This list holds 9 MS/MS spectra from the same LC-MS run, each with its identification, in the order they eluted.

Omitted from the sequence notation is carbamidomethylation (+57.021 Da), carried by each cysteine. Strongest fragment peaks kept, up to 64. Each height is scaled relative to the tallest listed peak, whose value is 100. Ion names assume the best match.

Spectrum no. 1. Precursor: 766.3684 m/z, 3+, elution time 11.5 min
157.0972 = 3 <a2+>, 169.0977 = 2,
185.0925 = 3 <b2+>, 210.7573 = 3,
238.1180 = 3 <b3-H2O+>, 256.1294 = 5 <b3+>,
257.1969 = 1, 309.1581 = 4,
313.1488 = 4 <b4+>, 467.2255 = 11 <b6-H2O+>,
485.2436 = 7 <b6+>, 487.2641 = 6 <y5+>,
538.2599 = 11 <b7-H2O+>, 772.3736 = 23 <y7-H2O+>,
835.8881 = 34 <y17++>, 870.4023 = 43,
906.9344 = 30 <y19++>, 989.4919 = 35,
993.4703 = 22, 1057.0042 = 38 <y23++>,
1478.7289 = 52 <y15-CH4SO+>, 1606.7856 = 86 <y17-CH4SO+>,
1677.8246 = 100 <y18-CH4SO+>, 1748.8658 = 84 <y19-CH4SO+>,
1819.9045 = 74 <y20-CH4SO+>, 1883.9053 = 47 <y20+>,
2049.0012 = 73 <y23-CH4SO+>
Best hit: SPAGTAAAGAPASSPEPSM(+15.99)RPGTGR (good, 90%)
Intensity explained: 86%
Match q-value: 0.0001
Taxon: Chlamydomonas reinhardtii
Order not shown by the fragments: S1-P2, G9-R20, P21-R25

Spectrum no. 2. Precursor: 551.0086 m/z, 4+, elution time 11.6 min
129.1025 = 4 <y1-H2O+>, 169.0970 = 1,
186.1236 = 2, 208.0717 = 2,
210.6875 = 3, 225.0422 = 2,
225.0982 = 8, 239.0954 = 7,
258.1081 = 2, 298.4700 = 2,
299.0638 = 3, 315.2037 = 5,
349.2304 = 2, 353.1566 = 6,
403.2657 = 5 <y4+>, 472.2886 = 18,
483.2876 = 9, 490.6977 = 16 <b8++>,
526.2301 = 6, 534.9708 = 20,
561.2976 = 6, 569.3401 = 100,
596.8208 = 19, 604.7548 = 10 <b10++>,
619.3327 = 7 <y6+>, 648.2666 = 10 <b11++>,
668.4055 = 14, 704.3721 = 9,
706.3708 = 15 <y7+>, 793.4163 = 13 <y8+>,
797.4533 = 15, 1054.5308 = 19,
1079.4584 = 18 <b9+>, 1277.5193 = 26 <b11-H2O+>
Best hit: (+42.01)-AQTHHTM(+15.99)DVESLSSSEGKAK (good, 90%)
Intensity explained: 31%
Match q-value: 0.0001
Taxon: Chlamydomonas reinhardtii
Order not shown by the fragments: A1-D8, S15-E16, G17-K20
Likely interfering peptide: SHQLKQEEVPPTVR/3 at m/z 549.96, with b2+ 225.0982, b3+ 353.1566, y4+ 472.2886, y5+ 569.3401, y6+ 668.4055, y7+ 797.4533

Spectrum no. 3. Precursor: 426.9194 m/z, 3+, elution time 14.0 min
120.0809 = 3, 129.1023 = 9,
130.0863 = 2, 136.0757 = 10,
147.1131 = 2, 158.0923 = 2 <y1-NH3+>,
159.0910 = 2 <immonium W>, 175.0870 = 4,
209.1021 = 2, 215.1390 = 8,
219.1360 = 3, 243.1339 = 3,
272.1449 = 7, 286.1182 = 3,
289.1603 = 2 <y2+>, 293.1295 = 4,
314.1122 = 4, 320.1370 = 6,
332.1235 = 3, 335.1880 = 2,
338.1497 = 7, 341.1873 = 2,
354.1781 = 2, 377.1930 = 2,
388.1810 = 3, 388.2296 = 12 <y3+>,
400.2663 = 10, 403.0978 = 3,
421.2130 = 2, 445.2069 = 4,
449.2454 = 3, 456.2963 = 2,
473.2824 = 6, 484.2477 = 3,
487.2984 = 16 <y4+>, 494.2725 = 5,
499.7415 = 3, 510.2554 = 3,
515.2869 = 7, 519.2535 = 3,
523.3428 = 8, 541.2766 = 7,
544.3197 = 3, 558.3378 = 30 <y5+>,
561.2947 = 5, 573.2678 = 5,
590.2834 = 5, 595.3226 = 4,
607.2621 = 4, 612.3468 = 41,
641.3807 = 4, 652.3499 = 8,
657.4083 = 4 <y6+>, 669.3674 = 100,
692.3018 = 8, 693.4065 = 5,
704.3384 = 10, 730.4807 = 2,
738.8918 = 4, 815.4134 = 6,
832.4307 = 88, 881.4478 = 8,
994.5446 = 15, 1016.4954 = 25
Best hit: LKHGWVAVVNR (good, 90%)
Intensity explained: 11%
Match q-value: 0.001
Taxon: Chlamydomonas reinhardtii
Order not shown by the fragments: L1-W5, N10-R11

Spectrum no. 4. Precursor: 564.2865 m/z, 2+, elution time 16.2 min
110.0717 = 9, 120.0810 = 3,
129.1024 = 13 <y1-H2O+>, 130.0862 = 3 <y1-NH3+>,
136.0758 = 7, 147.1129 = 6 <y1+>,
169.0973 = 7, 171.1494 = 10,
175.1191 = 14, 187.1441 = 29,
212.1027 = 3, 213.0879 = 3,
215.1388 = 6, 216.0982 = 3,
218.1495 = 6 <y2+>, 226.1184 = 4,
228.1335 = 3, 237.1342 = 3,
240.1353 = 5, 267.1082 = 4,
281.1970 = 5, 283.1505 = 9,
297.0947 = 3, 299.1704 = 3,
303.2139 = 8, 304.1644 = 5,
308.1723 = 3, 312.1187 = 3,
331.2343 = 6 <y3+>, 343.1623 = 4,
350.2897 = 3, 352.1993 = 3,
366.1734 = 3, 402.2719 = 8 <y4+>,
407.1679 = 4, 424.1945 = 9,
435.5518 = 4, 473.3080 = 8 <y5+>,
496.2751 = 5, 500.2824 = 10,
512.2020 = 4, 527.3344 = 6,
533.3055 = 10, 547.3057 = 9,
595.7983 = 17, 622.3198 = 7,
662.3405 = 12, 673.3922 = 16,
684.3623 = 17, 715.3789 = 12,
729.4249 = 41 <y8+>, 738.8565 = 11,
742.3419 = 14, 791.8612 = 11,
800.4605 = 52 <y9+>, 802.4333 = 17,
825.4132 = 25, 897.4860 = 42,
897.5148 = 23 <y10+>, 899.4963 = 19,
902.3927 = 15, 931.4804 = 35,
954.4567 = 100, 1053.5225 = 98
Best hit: DDPAANAAALAK (firm, 99%)
Intensity explained: 19%
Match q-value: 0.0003
Taxon: Chlamydomonas reinhardtii
Order not shown by the fragments: A5-A7

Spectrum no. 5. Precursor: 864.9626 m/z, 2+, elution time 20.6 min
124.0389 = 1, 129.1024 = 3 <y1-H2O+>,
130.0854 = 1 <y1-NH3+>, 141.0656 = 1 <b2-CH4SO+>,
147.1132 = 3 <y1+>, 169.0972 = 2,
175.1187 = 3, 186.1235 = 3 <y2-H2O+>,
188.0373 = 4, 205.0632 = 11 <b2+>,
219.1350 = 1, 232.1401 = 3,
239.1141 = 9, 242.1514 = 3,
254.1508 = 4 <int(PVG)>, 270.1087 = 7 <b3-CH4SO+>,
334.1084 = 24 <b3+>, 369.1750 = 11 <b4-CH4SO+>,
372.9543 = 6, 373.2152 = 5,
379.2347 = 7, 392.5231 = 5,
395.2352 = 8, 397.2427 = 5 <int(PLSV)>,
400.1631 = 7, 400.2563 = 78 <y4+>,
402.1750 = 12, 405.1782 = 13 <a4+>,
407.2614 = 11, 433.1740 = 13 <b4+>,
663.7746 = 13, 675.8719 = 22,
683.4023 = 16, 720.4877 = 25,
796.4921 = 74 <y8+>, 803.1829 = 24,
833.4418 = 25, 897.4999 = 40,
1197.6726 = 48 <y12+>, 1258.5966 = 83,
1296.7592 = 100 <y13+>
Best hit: GM(+15.99)EVVDTGKPLSVPVGK (good, 90%)
Intensity explained: 54%
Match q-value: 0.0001
Order not shown by the fragments: G1-M2, D6-K9, P10-V13, P14-G16

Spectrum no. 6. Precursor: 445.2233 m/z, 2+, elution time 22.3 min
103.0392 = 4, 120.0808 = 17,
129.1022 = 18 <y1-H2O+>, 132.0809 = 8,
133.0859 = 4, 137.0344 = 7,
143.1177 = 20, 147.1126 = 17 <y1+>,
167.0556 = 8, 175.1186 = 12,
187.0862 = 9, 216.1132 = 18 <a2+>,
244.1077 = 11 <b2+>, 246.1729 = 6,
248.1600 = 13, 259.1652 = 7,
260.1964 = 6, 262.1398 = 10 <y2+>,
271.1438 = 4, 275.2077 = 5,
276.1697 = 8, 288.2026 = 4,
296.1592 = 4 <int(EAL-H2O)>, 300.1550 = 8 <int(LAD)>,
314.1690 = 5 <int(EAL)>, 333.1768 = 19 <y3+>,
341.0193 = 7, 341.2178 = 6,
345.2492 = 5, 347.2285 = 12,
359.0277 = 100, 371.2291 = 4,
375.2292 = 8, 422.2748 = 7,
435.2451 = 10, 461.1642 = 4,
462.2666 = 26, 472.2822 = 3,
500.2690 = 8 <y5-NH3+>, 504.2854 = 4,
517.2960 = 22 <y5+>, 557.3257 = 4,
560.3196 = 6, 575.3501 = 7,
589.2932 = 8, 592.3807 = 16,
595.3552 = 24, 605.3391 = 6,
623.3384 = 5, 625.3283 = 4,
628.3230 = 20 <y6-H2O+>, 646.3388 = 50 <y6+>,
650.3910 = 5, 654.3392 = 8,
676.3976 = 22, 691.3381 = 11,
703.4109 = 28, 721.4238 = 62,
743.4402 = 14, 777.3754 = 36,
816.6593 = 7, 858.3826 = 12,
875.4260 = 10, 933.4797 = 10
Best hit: GWEALADK (firm, 99%)
Intensity explained: 25%
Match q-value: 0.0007
Taxon: Chlamydomonas reinhardtii
Order not shown by the fragments: G1-W2, A4-L5

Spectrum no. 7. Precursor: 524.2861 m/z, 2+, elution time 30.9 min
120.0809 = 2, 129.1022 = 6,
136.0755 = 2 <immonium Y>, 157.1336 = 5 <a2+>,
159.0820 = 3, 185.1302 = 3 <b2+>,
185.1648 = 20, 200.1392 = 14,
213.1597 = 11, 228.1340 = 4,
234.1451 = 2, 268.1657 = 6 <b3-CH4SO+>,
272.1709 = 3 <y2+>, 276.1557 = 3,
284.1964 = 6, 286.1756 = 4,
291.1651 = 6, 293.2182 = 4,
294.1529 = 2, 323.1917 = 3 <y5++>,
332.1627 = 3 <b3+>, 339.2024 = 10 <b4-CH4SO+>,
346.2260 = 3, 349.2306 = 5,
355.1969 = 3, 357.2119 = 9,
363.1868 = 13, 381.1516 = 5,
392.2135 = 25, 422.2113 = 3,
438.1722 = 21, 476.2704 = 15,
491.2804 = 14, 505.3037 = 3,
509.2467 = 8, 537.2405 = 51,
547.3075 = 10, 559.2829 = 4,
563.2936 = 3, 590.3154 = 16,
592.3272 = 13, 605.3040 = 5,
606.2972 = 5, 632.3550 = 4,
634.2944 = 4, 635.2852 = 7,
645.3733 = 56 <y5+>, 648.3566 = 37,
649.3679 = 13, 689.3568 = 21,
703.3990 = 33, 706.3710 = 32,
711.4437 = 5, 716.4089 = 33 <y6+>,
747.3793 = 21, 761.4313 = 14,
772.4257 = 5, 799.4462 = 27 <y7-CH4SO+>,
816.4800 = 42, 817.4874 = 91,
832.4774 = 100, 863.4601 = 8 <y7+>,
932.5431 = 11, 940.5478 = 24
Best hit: ALM(+15.99)APYLPR (good, 90%)
Intensity explained: 17%
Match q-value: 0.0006
Taxon: Chlamydomonas reinhardtii
Order not shown by the fragments: A1-L2, P5-L7, P8-R9

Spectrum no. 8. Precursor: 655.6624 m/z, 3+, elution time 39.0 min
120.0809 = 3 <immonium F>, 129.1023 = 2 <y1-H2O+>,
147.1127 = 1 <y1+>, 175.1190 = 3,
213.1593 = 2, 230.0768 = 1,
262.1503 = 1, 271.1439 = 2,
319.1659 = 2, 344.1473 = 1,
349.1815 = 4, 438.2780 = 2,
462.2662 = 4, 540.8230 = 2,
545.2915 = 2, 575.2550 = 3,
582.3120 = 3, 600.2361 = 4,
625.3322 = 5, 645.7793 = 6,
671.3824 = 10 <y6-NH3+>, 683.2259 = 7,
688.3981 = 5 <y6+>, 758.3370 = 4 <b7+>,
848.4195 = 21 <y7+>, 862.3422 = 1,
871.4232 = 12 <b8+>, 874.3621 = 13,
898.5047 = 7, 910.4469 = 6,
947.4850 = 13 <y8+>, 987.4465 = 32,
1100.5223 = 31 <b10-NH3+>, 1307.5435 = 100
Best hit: DDNKGLDLFVCGDQIKK (good, 90%)
Intensity explained: 32%
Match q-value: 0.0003
Taxon: Chlamydomonas reinhardtii
Order not shown by the fragments: D1-D7, G12-K16

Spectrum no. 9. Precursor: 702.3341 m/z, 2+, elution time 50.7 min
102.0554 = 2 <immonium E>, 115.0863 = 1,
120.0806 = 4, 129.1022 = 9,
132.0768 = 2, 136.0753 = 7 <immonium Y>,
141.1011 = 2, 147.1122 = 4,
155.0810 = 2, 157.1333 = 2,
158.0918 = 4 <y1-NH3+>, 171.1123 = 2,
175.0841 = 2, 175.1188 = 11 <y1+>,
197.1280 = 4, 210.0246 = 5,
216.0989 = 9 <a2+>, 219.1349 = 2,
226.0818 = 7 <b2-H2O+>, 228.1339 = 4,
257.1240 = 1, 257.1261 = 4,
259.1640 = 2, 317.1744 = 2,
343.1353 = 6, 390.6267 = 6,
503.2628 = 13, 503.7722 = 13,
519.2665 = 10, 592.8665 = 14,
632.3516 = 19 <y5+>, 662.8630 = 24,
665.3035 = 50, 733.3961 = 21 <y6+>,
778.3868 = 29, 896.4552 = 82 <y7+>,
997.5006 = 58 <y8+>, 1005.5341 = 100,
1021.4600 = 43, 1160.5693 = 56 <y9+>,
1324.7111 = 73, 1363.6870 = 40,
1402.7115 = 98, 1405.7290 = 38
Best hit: NEYTYTSWLAR (firm, 99%)
Intensity explained: 31%
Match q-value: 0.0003
Order not shown by the fragments: N1-E2, S7-A10

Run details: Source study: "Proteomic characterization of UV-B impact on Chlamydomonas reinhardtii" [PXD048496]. The sample material stems from Chlamydomonas reinhardtii. The study examines how UV-B exposure changes the proteome of the green alga Chlamydomonas reinhardtii, with attention to photoprotection and light-harvesting complex proteins. Cells were exposed to UV-B or kept under a UV-B-blocking filter, both under dim white light, for 16 h, in three biological replicates each. The sample: material: cells, membrane-enriched pellet; treatment: control (UV-B blocked); time: 16 h; medium: High Salt Medium. The sample was digested using trypsin. Data were collected on Q Exactive HF.